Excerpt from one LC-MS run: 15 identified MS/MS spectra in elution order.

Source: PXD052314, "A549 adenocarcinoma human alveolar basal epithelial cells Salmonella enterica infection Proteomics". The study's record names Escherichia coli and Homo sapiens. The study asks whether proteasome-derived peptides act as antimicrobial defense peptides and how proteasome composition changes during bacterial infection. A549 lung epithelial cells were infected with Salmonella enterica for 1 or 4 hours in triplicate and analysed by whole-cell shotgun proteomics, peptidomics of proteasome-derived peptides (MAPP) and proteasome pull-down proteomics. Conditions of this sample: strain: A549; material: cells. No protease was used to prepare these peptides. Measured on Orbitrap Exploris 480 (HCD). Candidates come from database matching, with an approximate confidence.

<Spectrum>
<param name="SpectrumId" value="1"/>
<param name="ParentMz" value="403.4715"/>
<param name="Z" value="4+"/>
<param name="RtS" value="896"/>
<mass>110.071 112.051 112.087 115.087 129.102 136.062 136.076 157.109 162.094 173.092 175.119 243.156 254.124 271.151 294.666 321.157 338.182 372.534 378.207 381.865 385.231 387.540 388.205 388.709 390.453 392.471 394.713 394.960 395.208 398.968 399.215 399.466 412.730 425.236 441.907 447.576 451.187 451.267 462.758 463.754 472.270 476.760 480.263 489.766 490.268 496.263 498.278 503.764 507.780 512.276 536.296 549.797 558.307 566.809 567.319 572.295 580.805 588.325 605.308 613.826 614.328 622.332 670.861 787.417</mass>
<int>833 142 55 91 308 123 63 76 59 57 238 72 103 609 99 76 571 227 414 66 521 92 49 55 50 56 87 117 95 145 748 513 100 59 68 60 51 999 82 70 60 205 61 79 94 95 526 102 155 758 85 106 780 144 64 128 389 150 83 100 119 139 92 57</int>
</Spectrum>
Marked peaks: 175.119 = y1 +R, 338.182 = y2 +Y, 451.267 = y3 +L, 588.325 = y4 +H, 294.666 = y4^2, 787.417 = y6 +QA, 472.270 = y7^2 +R, 507.780 = y8^2 +A, 558.307 = y9^2 +T, 622.332 = y10^2 +Q, 670.861 = y11^2 +P, 447.576 = y11^3, 271.151 = b2 +RN, 496.263 = b4 +PQ, 412.730 = b7^2 +TAR, 476.760 = b8^2 +Q, 512.276 = b9^2 +A, 580.805 = b10^2 +H, 387.540 = b10^3, 425.236 = b11^3 +L, 157.109 = y1-H2O, 321.157 = y2-NH3, 463.754 = y7-NH3^2, 549.797 = y9-NH3^2, 613.826 = y10-NH3^2, 254.124 = b2-NH3, 503.764 = b9-NH3^2, 572.295 = b10-NH3^2, 243.156 = a2, 398.968 = precursor-H2O^4, 399.215 = precursor-NH3^4, 173.092 = internal-TA, 110.071 = Imm-H, 112.087 = Imm-R-NH3, 136.076 = Imm-Y, 399.466 = precursor-NH3^4 13C, 614.328 = y10-NH3^2 13C
Candidates, best first:
  RNPQTARQAHLYR | 99%
Molecular formula: C68H111N27O19
Precursor error: +1.2 ppm
Explained intensity: 71%
Taxon: Homo sapiens
Observed mass: 1609.857 Da

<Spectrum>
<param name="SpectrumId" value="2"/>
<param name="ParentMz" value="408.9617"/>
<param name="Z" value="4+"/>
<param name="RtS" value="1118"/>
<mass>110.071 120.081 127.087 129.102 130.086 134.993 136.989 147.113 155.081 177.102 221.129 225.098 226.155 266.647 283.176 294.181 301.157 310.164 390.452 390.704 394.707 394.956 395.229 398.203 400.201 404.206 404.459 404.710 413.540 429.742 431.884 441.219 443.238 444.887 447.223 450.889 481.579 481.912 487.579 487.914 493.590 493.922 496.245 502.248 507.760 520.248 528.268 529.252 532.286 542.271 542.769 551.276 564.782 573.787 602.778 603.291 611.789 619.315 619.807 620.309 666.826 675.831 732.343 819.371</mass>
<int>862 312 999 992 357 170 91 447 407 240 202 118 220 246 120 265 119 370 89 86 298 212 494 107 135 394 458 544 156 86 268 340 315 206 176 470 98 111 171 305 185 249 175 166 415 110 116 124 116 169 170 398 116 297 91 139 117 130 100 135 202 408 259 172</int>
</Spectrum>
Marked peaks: 147.113 = y1 +K, 294.181 = y2 +F, 395.229 = y3 +T, 532.286 = y4 +H, 266.647 = y4^2, 619.315 = y5 +S, 310.164 = y5^2, 573.787 = y11^2, 431.884 = y12^3 +F, 675.831 = y13^2 +G, 450.889 = y13^3, 493.590 = y14^3 +K, 394.707 = y15^4 +P, 155.081 = b2 +GP, 283.176 = b3 +K, 443.238 = b10^2, 507.760 = b11^2 +E, 551.276 = b12^2 +S, 619.807 = b13^2 +H, 413.540 = b13^3, 447.223 = b14^3 +T, 496.245 = b15^3 +F, 129.102 = y1-H2O, 130.086 = y1-NH3, 301.157 = y5-H2O^2, 564.782 = y11-H2O^2, 666.826 = y13-H2O^2, 542.271 = b12-H2O^2, 127.087 = a2, 404.459 = precursor-H2O^4, 225.098 = internal-SH, 226.155 = internal-PK, 110.071 = Imm-H, 120.081 = Imm-F, 394.956 = y15^4 13C, 404.710 = precursor-H2O^4 13C, 493.922 = y14^3 13C, 542.769 = b12-H2O^2 13C, 620.309 = b13^2 13C
Candidates, best first:
  GPKGFGRGGAESHTFK | 99%
Molecular formula: C72H109N23O21
Precursor error: +0.5 ppm
Explained intensity: 75%
Taxon: Homo sapiens
Observed mass: 1631.818 Da

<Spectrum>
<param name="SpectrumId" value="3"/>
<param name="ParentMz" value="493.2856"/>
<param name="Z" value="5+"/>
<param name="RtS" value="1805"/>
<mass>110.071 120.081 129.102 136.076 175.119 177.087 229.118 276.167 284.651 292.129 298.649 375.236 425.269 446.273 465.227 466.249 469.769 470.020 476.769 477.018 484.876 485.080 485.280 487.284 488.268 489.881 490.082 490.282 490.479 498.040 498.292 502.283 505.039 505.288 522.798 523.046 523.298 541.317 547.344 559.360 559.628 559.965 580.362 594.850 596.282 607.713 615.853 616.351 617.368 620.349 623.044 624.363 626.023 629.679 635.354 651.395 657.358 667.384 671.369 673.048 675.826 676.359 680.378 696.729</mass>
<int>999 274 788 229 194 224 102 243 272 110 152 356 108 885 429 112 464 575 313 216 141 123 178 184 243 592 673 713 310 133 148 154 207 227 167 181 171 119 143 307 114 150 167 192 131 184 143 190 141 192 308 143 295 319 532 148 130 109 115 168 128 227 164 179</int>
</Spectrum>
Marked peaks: 175.119 = y1 +R, 276.167 = y2 +T, 375.236 = y3 +V, 446.273 = y4 +A, 559.360 = y5 +I, 547.344 = y10^2, 580.362 = y15^3, 623.044 = y16^3 +Q, 298.649 = b6^2, 635.354 = b17^3, 673.048 = b18^3 +I, 696.729 = b19^3 +A, 676.359 = b12-H2O^2, 489.881 = precursor-NH3^5, 490.282 = internal-VARY, 110.071 = Imm-H, 136.076 = Imm-Y, 490.082 = precursor-NH3^5 13C
Candidates, best first:
  SGRSAHQVARYRPRAPIIAVTR | 90%
Molecular formula: C106H180N40O28
Precursor error: +1.0 ppm
Explained intensity: 42%
Taxon: Homo sapiens
Observed mass: 2461.392 Da

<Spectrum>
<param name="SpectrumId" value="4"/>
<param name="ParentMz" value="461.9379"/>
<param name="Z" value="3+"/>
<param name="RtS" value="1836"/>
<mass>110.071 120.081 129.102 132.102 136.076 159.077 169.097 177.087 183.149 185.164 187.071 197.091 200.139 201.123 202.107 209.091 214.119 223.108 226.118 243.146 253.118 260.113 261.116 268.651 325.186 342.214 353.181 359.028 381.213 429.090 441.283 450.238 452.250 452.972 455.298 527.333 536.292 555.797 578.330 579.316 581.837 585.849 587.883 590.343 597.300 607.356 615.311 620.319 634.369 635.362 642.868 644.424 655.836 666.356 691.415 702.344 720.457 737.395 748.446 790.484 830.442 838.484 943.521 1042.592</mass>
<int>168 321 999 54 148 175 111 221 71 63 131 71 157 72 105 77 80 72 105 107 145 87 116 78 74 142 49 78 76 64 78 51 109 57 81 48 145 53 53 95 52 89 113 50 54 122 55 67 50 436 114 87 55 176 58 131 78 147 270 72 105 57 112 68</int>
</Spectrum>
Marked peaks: 253.118 = y2 +FS, 381.213 = y3 +K, 452.250 = y4 +A, 615.311 = y5 +Y, 702.344 = y6 +S, 830.442 = y7 +K, 943.521 = y8 +I, 1042.592 = y9 +V, 585.849 = y10^2 +K, 642.868 = y11^2 +N, 214.119 = b2 +VN, 342.214 = b3 +K, 441.283 = b4 +V, 597.300 = y5-H2O, 197.091 = b2-NH3, 325.186 = b3-NH3, 450.238 = internal-KSYA, 455.298 = internal-NKVI, 120.081 = Imm-F, 136.076 = Imm-Y
Candidates, best first:
  VNKVIKSYAKFS | 99%
Molecular formula: C65H106N16O17
Precursor error: -0.2 ppm
Explained intensity: 28%
Taxon: Homo sapiens
Observed mass: 1382.792 Da

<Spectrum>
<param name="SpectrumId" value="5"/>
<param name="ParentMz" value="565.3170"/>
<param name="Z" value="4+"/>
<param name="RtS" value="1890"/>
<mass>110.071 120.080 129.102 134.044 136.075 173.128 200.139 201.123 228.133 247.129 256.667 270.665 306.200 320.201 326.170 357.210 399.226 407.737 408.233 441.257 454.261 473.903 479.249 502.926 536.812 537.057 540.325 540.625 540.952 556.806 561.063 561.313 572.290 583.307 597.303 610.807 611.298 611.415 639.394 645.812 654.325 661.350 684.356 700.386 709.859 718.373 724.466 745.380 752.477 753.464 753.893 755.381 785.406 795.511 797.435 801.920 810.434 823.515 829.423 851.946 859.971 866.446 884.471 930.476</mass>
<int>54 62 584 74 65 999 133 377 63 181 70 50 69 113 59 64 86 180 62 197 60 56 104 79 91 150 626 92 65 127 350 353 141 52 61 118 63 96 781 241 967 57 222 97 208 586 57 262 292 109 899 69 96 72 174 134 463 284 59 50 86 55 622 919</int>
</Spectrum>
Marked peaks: 407.737 = y6^2, 610.807 = y9^2 +YNE, 654.325 = y10^2 +S, 718.373 = y11^2 +K, 479.249 = y11^3, 753.893 = y12^2 +A, 502.926 = y12^3, 810.434 = y13^2 +L, 540.625 = y13^3, 859.971 = y14^2 +V, 441.257 = b4, 540.325 = b5 +V, 270.665 = b5^2, 639.394 = b6 +V, 320.201 = b6^2, 752.477 = b7 +L, 823.515 = b8 +A, 797.435 = y6-NH3, 399.226 = y6-NH3^2, 645.812 = y10-NH3^2, 709.859 = y11-NH3^2, 745.380 = y12-NH3^2, 801.920 = y13-NH3^2, 561.063 = precursor-NH3^4, 200.139 = internal-AK, 136.075 = Imm-Y, 561.313 = precursor-NH3^4 13C
Candidates, best first:
  QRGVVVLAKSYNEQRIRQN | 90%
Molecular formula: C96H164N34O29
Precursor error: -0.6 ppm
Explained intensity: 56%
Observed mass: 2257.239 Da
Further peaks fit a co-eluting peptide: TVTEKPEVID [z=2] - 134.044 = y1, 201.123 = b2, 247.129 = y2, 572.290 = y5, 700.386 = y6, 785.406 = b7, 884.471 = b8, 930.476 = y8

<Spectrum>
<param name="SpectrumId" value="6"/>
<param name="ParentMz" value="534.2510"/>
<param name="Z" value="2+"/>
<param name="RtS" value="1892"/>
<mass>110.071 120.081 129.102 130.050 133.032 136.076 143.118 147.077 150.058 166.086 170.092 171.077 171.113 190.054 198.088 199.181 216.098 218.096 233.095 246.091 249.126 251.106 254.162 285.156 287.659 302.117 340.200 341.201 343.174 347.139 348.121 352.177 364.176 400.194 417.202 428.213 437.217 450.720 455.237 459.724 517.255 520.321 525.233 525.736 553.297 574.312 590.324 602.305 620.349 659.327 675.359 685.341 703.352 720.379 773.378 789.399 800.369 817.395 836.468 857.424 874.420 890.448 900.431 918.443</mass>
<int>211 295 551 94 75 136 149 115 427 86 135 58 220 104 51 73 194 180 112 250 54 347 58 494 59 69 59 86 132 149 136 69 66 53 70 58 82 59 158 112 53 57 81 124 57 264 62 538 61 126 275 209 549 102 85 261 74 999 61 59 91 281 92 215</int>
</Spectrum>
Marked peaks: 150.058 = y1 +M, 251.106 = y2 +T, 254.162 = b2 +RP, 455.237 = b5 +GSG, 602.305 = b6 +F, 703.352 = b7 +T, 352.177 = b7^2, 817.395 = b8 +N, 918.443 = b9 +T, 459.724 = b9^2, 233.095 = y2-H2O, 347.139 = y3-H2O, 348.121 = y3-NH3, 685.341 = b7-H2O, 343.174 = b7-H2O^2, 800.369 = b8-NH3, 400.194 = b8-H2O^2, 900.431 = b9-H2O, 450.720 = b9-H2O^2, 574.312 = a6, 675.359 = a7, 789.399 = a8, 890.448 = a9, 525.736 = precursor-NH3^2, 198.088 = internal-TN-H2O, 216.098 = internal-TN, 120.081 = Imm-F
Candidates, best first:
  RPGSGFTNTM | 99%
Molecular formula: C44H70N14O15S
Precursor error: +0.8 ppm
Explained intensity: 58%
Taxon: Homo sapiens
Observed mass: 1066.487 Da

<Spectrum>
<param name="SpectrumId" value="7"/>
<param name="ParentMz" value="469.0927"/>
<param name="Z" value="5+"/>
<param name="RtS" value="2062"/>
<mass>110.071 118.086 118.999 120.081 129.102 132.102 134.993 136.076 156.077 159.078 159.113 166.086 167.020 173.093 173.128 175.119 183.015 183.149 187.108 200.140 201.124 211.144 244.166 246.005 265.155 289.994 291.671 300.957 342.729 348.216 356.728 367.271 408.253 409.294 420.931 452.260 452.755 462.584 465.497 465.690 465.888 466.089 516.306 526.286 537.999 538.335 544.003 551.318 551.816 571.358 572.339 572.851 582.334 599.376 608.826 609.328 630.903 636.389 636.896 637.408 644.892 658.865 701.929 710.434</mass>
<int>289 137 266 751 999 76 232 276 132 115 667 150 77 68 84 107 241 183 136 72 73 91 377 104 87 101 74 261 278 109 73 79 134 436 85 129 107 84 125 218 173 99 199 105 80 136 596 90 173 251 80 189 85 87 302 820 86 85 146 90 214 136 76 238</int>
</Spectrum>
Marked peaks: 175.119 = y1 +R, 244.166 = y3^2 +RR, 452.260 = y7^2, 516.306 = y8^2 +K, 572.851 = y9^2 +L, 636.896 = y10^2 +K, 710.434 = y11^2 +F, 544.003 = y13^3 +PI, 356.728 = b6^2, 599.376 = b10^2, 701.929 = y11-NH3^2, 120.081 = b2-NH3^2, 582.334 = b5-NH3, 291.671 = b5-NH3^2, 348.216 = b6-NH3^2, 465.497 = precursor-H2O^5, 465.690 = precursor-NH3^5, 465.888 = precursor-NH3^5 13C, 466.089 = precursor-NH3^5 13C2
Candidates, best first:
  RVKTNLPIFKLKESTVRRR | 90%
Molecular formula: C104H185N35O26
Precursor error: +1.8 ppm
Explained intensity: 31%
Taxon: Homo sapiens
Observed mass: 2340.427 Da

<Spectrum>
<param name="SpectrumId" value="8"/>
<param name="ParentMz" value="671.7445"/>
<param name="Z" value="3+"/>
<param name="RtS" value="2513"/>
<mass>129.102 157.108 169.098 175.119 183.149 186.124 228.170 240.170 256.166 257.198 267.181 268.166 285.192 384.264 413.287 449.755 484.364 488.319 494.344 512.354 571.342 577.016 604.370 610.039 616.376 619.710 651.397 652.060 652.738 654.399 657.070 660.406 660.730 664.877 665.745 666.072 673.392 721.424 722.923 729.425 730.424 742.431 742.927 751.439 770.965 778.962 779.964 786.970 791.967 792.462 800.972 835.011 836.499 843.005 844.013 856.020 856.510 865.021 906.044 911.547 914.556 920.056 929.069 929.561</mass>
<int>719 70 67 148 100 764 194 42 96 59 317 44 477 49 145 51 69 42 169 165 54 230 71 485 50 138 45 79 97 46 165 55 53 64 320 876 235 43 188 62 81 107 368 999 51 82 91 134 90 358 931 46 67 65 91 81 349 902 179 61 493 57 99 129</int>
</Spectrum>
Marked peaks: 175.119 = y1 +R, 488.319 = y4 +LVT, 616.376 = y11^2, 673.392 = y12^2 +N, 722.923 = y13^2 +V, 751.439 = y14^2 +G, 800.972 = y15^2 +V, 865.021 = y16^2 +K, 577.016 = y16^3, 914.556 = y17^2 +V, 610.039 = y17^3, 652.738 = y18^3 +K, 186.124 = b2 +GK, 285.192 = b3 +V, 413.287 = b4 +K, 512.354 = b5 +V, 920.056 = b18^2, 157.108 = y1-H2O, 664.877 = y12-NH3^2, 742.431 = y14-H2O^2, 742.927 = y14-NH3^2, 791.967 = y15-H2O^2, 792.462 = y15-NH3^2, 856.020 = y16-H2O^2, 856.510 = y16-NH3^2, 906.044 = y17-NH3^2, 169.098 = b2-NH3, 267.181 = b3-H2O, 268.166 = b3-NH3, 494.344 = b5-H2O, 911.547 = b18-NH3^2, 257.198 = a3, 484.364 = a5, 665.745 = precursor-H2O^3, 666.072 = precursor-NH3^3, 228.170 = internal-KV, 256.166 = internal-VGV
Candidates, best first:
  GKVKVGVNGFGRIGRLVTR | 99%
Molecular formula: C89H157N31O22
Precursor error: -0.1 ppm
Explained intensity: 79%
Taxon: Homo sapiens
Observed mass: 2012.212 Da

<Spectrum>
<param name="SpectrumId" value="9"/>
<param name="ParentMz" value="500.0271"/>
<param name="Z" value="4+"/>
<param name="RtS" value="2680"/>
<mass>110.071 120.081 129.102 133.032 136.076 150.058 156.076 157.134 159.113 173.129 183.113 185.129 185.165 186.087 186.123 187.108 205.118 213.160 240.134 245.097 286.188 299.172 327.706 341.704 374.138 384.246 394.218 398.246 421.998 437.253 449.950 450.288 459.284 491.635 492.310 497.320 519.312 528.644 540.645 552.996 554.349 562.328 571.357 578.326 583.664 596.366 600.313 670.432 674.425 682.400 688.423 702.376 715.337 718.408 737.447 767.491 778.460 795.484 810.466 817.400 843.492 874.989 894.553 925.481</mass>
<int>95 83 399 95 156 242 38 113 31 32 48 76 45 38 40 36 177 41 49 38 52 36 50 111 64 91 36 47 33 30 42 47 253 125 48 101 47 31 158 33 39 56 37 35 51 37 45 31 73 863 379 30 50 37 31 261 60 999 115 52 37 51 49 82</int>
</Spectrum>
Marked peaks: 150.058 = y1 +M, 185.129 = b2 +AL, 670.432 = b6, 688.423 = b13^2, 459.284 = b13^3, 491.635 = b14^3 +P, 810.466 = b15^2 +M[+15.9949], 540.645 = b15^3, 874.989 = b16^2 +E, 583.664 = b16^3, 157.134 = a2, 374.138 = internal-PM[+15.9949]E, 110.071 = Imm-H
Candidates, best first:
  ALLKMLKHGRAGVPM[+15.9949]EVM | 90%
Molecular formula: C87H153N25O22S3
Precursor error: +0.4 ppm
Explained intensity: 26%
Taxon: Homo sapiens
Observed mass: 1996.079 Da

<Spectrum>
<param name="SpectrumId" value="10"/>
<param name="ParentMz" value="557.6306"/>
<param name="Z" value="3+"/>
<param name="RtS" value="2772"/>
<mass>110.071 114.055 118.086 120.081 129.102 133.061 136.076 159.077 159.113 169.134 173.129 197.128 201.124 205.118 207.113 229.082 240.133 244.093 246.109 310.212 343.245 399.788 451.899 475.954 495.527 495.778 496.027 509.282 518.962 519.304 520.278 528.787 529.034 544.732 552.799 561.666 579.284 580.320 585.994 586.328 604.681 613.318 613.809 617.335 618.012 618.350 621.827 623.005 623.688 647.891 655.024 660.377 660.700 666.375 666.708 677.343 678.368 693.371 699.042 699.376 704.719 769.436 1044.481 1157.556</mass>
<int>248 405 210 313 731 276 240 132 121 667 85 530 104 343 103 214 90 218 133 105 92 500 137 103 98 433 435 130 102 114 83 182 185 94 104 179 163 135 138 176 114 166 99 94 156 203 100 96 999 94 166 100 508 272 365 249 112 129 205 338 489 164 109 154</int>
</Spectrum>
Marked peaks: 118.086 = y1 +V, 205.118 = y2 +S, 197.128 = b2 +PV, 310.212 = b3 +I, 613.318 = b11^2, 677.343 = b12^2 +Q, 169.134 = a2, 110.071 = Imm-H, 136.076 = Imm-Y
Candidates, best first:
  PVISAEKAYHEQLSV | 90%
Molecular formula: C75H119N19O24
Precursor error: +1.5 ppm
Explained intensity: 19%
Observed mass: 1669.870 Da

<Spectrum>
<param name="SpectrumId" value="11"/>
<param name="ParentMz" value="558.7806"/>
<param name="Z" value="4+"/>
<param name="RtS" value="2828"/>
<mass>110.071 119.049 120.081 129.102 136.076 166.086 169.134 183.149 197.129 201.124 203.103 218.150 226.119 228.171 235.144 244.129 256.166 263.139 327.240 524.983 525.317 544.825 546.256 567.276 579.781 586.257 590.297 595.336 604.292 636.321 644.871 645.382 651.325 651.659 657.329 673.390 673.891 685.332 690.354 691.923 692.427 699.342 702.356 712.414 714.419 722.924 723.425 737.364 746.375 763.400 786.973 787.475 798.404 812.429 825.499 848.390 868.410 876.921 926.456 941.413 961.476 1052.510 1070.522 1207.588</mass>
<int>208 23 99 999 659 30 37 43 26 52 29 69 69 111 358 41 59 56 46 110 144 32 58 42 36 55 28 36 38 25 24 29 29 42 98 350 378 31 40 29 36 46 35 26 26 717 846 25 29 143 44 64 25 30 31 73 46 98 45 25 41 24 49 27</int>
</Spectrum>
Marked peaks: 218.150 = y2 +KA, 567.276 = y5 +SFD, 763.400 = y7 +PV, 579.781 = y11^2, 636.321 = y12^2 +L, 657.329 = y18^3, 690.354 = y19^3 +V, 263.139 = b2 +YV, 848.390 = b7, 961.476 = b8 +I, 201.124 = y2-NH3, 746.375 = y7-NH3, 235.144 = a2, 546.256 = internal-PVSFD, 110.071 = Imm-H, 120.081 = Imm-F, 136.076 = Imm-Y
Candidates, best first:
  YVQARDDILNGSHPVSFDKA | 90%
Molecular formula: C98H150N28O32
Precursor error: -1.7 ppm
Explained intensity: 29%
Taxon: Homo sapiens
Observed mass: 2231.093 Da

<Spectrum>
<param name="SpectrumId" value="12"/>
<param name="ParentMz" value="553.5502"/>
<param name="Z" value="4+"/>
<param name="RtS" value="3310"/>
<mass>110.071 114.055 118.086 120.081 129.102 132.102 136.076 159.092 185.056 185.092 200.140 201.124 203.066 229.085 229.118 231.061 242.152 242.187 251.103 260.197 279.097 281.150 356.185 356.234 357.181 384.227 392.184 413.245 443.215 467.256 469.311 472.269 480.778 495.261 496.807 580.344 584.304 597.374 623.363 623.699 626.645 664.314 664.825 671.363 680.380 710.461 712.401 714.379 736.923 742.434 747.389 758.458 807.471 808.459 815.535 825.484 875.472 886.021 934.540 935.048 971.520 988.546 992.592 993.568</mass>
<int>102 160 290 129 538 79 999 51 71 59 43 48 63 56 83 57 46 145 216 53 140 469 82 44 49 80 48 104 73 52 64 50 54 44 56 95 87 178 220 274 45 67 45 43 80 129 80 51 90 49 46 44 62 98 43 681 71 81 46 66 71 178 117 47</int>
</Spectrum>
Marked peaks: 132.102 = y1 +L, 260.197 = y2 +K, 886.021 = y15^2, 934.540 = y16^2 +P, 623.363 = y16^3, 114.055 = b1 +[+42.0106]-A, 229.085 = b2 +D, 242.187 = y2-H2O, 159.092 = Imm-W, 623.699 = y16^3 13C, 935.048 = y16^2 13C
Candidates, best first:
  [+42.0106]-ADDPSAADRNVEIWKIKKL | 90%
Molecular formula: C98H159N27O31
Precursor error: +1.0 ppm
Explained intensity: 16%
Taxon: Homo sapiens
Observed mass: 2210.172 Da

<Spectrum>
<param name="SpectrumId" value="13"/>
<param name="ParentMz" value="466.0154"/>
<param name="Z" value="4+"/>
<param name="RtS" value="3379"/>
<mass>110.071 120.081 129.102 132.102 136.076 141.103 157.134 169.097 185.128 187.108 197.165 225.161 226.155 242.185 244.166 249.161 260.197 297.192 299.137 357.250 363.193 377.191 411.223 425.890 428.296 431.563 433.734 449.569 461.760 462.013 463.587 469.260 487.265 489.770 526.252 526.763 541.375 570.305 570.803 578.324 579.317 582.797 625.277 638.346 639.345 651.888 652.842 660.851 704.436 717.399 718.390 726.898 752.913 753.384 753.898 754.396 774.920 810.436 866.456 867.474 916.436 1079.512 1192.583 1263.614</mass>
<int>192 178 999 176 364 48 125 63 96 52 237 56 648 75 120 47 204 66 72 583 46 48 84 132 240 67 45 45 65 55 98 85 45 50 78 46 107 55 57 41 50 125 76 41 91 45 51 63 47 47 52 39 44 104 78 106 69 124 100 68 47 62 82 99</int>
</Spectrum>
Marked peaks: 132.102 = y1 +I, 260.197 = y2 +K, 357.250 = y3 +P, 541.375 = y5 +LA, 704.436 = y6 +Y, 651.888 = y11^2, 717.399 = y12^2 +M, 774.920 = y13^2 +D, 810.436 = y14^2 +A, 578.324 = y15^3 +I, 242.185 = b2 +KI, 753.384 = b7, 377.191 = b7^2, 866.456 = b8 +L, 433.734 = b8^2, 579.317 = b10^2 +KY, 660.851 = b11^2 +Y, 752.913 = b13^2 +LA, 225.161 = b2-NH3, 411.223 = b4-NH3, 570.305 = b10-H2O^2, 570.803 = b10-NH3^2, 461.760 = precursor-NH3^4, 297.192 = internal-APK, 110.071 = Imm-H, 136.076 = Imm-Y, 462.013 = precursor-NH3^4 13C
Candidates, best first:
  KIADMGHLKYYLAPKI | 99%
Molecular formula: C88H141N21O21S
Precursor error: -0.4 ppm
Explained intensity: 39%
Taxon: Homo sapiens
Observed mass: 1860.032 Da

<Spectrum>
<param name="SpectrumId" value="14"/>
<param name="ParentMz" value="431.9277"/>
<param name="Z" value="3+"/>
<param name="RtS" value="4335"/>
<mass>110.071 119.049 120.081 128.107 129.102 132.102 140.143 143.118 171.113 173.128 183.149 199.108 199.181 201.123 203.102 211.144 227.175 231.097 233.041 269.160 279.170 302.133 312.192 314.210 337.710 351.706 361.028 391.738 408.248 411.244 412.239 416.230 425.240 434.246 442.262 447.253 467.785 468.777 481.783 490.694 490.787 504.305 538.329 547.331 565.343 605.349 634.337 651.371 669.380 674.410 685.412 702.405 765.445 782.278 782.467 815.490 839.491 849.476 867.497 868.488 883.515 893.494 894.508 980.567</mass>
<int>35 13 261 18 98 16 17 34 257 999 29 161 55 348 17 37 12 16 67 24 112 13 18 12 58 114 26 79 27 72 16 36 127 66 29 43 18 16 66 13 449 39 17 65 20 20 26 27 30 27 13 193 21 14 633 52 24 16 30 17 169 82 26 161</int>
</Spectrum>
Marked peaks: 132.102 = y1 +L, 279.170 = y2 +F, 416.230 = y3 +H, 685.412 = y5 +RL, 782.467 = y6 +P, 391.738 = y6^2, 883.515 = y7 +T, 442.262 = y7^2, 980.567 = y8 +P, 490.787 = y8^2, 547.331 = y9^2 +I, 201.123 = b2 +SL, 314.210 = b3 +I, 765.445 = y6-NH3, 481.783 = y8-H2O^2, 538.329 = y9-H2O^2, 173.128 = a2, 171.113 = internal-PT-CO, 183.149 = internal-IP-CO, 199.108 = internal-PT, 199.181 = internal-LI-CO, 211.144 = internal-IP, 227.175 = internal-LI, 312.192 = internal-IPT, 504.305 = internal-PRLH, 565.343 = internal-PTPRL, 651.371 = internal-PRLHF, 702.405 = internal-PTPRLH, 110.071 = Imm-H, 120.081 = Imm-F
Candidates, best first:
  SLIPTPRLHFL | 99%
Molecular formula: C62H100N16O14
Precursor error: +0.6 ppm
Explained intensity: 77%
Observed mass: 1292.761 Da

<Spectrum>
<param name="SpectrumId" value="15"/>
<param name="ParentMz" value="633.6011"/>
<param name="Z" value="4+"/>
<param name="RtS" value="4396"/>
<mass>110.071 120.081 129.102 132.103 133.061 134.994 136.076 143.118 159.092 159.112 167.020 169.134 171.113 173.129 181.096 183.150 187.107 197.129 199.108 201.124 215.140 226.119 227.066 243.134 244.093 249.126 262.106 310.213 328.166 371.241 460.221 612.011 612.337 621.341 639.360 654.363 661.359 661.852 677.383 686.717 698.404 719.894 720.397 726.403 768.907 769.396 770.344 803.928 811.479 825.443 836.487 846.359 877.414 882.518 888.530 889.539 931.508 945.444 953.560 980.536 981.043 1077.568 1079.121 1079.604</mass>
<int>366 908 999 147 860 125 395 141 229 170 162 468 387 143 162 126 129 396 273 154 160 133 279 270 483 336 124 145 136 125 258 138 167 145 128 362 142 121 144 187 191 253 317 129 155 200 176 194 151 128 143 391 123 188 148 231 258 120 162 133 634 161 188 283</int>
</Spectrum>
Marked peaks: 133.061 = y1 +N, 262.106 = y2 +E, 371.241 = b3 +KNK, 1077.568 = b8, 931.508 = b15^2, 621.341 = b15^3, 981.043 = b16^2 +V, 654.363 = b16^3, 686.717 = b17^3 +P, 1079.121 = b18^2 +V, 244.093 = y2-H2O, 226.119 = b2-NH3, 310.213 = internal-LVP, 120.081 = Imm-F, 159.092 = Imm-W
Candidates, best first:
  KNKPEWFFKKNPFGLVPVLEN | 90%
Molecular formula: C123H183N29O29
Precursor error: +0.6 ppm
Explained intensity: 31%
Taxon: Homo sapiens
Observed mass: 2530.375 Da